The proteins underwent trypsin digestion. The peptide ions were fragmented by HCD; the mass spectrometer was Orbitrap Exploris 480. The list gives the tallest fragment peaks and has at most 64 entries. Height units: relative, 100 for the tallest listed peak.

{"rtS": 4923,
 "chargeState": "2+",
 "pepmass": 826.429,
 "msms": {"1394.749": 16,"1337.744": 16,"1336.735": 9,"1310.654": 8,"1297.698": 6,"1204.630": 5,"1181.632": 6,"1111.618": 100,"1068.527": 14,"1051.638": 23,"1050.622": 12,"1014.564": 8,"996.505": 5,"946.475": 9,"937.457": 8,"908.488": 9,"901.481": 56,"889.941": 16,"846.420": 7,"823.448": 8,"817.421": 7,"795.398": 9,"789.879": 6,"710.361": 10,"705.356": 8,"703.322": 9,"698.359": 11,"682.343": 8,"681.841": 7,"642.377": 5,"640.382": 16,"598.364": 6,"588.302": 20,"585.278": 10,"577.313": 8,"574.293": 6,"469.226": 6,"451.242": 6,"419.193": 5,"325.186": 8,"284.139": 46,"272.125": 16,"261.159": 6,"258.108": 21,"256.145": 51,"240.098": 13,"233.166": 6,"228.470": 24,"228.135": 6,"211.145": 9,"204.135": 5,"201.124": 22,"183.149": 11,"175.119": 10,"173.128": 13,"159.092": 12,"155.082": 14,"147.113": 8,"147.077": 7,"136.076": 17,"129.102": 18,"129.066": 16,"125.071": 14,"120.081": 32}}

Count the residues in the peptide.
14 residues.

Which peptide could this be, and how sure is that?
  EQPWPLPVQMELGK: confident

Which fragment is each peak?
| m/z | ion |
|---|---|
| 147.113 | y1 |
| 204.135 | y2 |
| 705.356 | y6 |
| 901.481 | y8 |
| 451.242 | y8^2+ |
| 1014.564 | y9 |
| 1111.618 | y10 |
| 1297.698 | y11 |
| 1394.749 | y12 |
| 258.108 | b2 |
| 129.102 | y1-18 |
| 240.098 | b2-18 |
| 817.421 | p-18^2+ |
| 325.186 | int(PVQ) |
| 159.092 | imm(W) |

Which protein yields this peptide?
DNA-directed RNA polymerase, mitochondrial (POLRMT, O00411), residues 564 to 577.

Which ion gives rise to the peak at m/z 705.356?
The ion y6 gives the peak at m/z 705.356; it corresponds to the last 6 residues (QMELGK), charge 1+.

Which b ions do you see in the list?
b2.